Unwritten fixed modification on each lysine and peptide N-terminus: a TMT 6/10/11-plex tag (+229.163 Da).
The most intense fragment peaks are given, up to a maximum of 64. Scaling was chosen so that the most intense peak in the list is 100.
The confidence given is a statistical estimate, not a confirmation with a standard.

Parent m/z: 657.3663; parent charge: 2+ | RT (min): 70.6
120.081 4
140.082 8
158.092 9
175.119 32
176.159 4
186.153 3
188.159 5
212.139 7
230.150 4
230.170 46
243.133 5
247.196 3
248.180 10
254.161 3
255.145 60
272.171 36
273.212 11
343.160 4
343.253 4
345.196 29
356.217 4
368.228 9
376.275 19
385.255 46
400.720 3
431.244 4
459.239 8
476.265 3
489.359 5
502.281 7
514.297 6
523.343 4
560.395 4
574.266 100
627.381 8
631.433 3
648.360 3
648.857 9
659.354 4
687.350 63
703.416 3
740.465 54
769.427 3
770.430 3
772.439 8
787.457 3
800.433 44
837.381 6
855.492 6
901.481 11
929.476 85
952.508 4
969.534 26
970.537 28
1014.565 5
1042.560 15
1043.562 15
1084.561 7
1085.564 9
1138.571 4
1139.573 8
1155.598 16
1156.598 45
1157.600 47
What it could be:
- DNDLLELPR (0.99)
Elemental formula: C54[13C]4H97N14[15N]O19; Theoretical neutral mass: 1312.7190 Da; Error: -0.7 ppm; Cleavages seen: 8 of 8; Species: Drosophila melanogaster; Measured neutral mass: 1312.718 Da; Order not fixed by the main ion series: none
Peaks accounted for:
  574.266 b3
  929.476 b6
  687.350 b4
  255.145 y2-NH3
  740.465 y6
  230.170 whole tag
  385.255 y3
  800.433 b5
  272.171 y2
  175.119 y1
  345.196 b1
  970.537 y8 13C
  969.534 y8
  1043.562 b7 13C
  1042.560 b7
  901.481 a6
  368.228 y3-NH3
  158.092 y1-NH3
  648.857 precursor-NH3^2
  772.439 a5
  459.239 b2
  627.381 y5
  514.297 y4
  855.492 y7
  243.133 internal-LE
  1014.565 a7
  343.160 internal-NDL
  356.217 internal-LLE
  431.244 a2
  659.354 a4
  952.508 y8-NH3
  648.360 precursor-H2O^2
  476.265 y8-H2O^2
  254.161 y2-H2O

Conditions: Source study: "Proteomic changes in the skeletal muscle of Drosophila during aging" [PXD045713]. The sample under study is from Drosophila melanogaster. The sample: run type: fraction series; strain: w1118; material: thorax (skeletal muscle), male; mixed conditions: age 1 week and 8 weeks; fraction: 4. The proteins had been digested by trypsin. MS instrument: Orbitrap Fusion | fragmentation: HCD.